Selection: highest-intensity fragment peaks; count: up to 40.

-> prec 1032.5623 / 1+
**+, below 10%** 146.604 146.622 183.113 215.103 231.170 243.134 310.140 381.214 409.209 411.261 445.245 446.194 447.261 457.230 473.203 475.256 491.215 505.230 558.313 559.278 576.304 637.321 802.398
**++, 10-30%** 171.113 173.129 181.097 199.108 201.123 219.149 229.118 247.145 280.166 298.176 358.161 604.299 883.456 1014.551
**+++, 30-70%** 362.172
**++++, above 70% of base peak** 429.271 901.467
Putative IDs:
* FVDLEPTVI, confident, 99%
Modified residues: none
Monoisotopic mass: 1031.5539 Da
Precursor error: +1.1 ppm
Cleavages seen: 6 of 8
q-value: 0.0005
Precursor neutral mass: 1031.555 Da
Stretches of unproven order: F1-V2, P6-T7
Marked peaks: int. PT-28 171.113, int. TV-28 173.129, int. PT-18 181.097, int. TV-18 183.113, int. PT 199.108, int. TV 201.123, int. VD 215.103, a2 219.149, int. DL 229.118, y2 231.170, int. LE 243.134, b2 247.145, int. PTV-18 280.166, int. PTV 298.176, int. DLE 358.161, b3 362.172, y4-18 411.261, y4 429.271, a4 447.261, int. VDLE 457.230, b4 475.256, y5 558.313, a5 576.304, b5 604.299, b7 802.398, b8-18 883.456, b8 901.467, parent-18 1014.551

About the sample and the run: Taxonomy: Homo sapiens. Protease: none. Which instrument? Orbitrap Fusion.